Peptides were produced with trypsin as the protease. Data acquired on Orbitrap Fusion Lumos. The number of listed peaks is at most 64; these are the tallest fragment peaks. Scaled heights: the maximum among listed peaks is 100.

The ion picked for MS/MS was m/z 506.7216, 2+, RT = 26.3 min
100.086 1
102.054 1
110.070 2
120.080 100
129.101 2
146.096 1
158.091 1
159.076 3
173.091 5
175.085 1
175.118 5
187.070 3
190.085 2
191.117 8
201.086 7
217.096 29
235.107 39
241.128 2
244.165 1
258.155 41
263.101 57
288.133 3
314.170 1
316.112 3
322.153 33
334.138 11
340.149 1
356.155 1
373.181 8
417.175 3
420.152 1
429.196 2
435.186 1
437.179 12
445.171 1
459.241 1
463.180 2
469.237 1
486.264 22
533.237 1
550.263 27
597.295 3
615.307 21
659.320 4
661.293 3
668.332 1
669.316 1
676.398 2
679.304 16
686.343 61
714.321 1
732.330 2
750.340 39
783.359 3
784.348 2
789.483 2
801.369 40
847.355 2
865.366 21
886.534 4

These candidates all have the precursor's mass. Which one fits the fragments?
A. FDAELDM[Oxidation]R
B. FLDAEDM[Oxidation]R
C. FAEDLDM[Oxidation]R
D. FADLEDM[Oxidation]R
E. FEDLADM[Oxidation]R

Pick A, FDAELDM[Oxidation]R.

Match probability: 99%
Labelled peaks: immonium E = 102.054; immonium F = 120.080; y1-NH3 = 158.091; internal-DA-CO = 159.076; internal-AE-CO = 173.091; y1 = 175.118; internal-DA = 187.070; internal-AE = 201.086; a2 = 235.107; y2-CH4SO = 258.155; b2 = 263.101; internal-AEL = 314.170; internal-DAE = 316.112; y2 = 322.153; b3 = 334.138; y3-CH4SO = 373.181; y3-NH3 = 420.152; internal-DAEL = 429.196; a4 = 435.186; y3 = 437.179; b4-H2O = 445.171; b4 = 463.180; y4-CH4SO = 486.264; y4-NH3 = 533.237; y4 = 550.263; y5-CH4SO = 615.307; y5-H2O = 661.293; y5 = 679.304; y6-CH4SO = 686.343; y6-H2O = 732.330; y6 = 750.340; y7-CH4SO = 801.369; y7-H2O = 847.355; y7 = 865.366